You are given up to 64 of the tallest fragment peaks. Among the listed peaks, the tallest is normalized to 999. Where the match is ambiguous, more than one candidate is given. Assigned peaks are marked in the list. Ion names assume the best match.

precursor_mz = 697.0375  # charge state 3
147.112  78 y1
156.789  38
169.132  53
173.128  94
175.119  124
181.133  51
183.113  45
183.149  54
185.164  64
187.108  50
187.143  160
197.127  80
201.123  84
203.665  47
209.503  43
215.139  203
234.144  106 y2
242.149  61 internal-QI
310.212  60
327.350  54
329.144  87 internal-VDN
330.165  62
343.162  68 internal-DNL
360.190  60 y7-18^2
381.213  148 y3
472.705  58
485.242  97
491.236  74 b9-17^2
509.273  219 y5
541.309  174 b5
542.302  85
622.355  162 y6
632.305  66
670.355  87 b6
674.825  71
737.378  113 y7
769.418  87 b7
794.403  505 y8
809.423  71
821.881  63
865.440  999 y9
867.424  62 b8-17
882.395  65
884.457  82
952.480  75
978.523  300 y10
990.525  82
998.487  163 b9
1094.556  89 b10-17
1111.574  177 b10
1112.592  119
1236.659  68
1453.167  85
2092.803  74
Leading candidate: GNKQIEVDNLIAGDIGAFSK [99%]
Modified residues: none
Molecular formula: C91H149N25O31
Precursor mass error: +2.6 ppm
Intensity explained: 60%
Source protein: Elongation factor G (fusA, E6MJ20)
Organism: Pseudoramibacter alactolyticus
Precursor neutral mass: 2088.091 Da

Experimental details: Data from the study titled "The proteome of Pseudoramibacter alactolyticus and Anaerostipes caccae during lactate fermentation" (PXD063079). Organisms in this study: Anaerostipes caccae and Pseudoramibacter alactolyticus. Proteolysis: trypsin. Run on Q Exactive, fragmented with HCD.